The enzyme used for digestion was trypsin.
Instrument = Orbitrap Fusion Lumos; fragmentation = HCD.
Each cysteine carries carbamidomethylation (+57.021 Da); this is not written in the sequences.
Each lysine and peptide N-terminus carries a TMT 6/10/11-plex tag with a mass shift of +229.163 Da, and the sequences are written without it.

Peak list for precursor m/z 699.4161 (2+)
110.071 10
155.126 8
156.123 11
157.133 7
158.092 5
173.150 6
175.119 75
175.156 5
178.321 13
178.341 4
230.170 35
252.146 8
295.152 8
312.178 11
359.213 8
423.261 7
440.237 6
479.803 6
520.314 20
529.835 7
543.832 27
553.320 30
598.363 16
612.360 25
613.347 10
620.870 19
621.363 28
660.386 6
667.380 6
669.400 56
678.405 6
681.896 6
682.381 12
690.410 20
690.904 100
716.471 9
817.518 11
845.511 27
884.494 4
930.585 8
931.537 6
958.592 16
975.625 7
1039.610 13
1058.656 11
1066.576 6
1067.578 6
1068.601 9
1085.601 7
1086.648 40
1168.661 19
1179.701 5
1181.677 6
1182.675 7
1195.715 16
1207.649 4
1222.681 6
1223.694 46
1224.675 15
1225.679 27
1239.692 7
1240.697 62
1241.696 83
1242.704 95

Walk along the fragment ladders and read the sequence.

Taking the precursor at m/z 699.4161 with its charge of 2+, we get a neutral mass of 1396.818 Da.

y ladder, read from the C-terminal end, beginning with water plus a proton (19.018):
y1 175.119: +156.101 = R
y2 312.178: +137.059 = H
y3 440.237: +128.059 = Q
y4 553.320: +113.083 = L/I
Subtracting the last y ion from MH+: 844.50 = a gap of unknown composition

b series, N-terminal residue first, counted from a proton (1.007):
b1 359.213: +358.206 = E with the terminal +229.16
b2 716.471: +357.258 = K(+229.16)
b3 845.511: +129.040 = E
b4 958.592: +113.081 = L/I
b5 1086.648: +128.056 = Q
MH+ - H2O - last b ion: 293.17 = perhaps H + R (order unknown)

EKELQHR is the matched peptide, and its calculated mass is 1396.819 Da. The masses do not tell L from I, so that choice is not read from the ladders.

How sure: secure, 99%
Annotated peaks:
175.119: y1
312.178: y2
440.237: y3
553.320: y4
520.314: y6^2
359.213: b1
716.471: b2
845.511: b3
958.592: b4
479.803: b4^2
1086.648: b5
543.832: b5^2
612.360: b6^2
158.092: y1-NH3
295.152: y2-NH3
817.518: a3
1058.656: a5
690.410: precursor-H2O^2
690.904: precursor-NH3^2
110.071: imm(H)
230.170: whole tag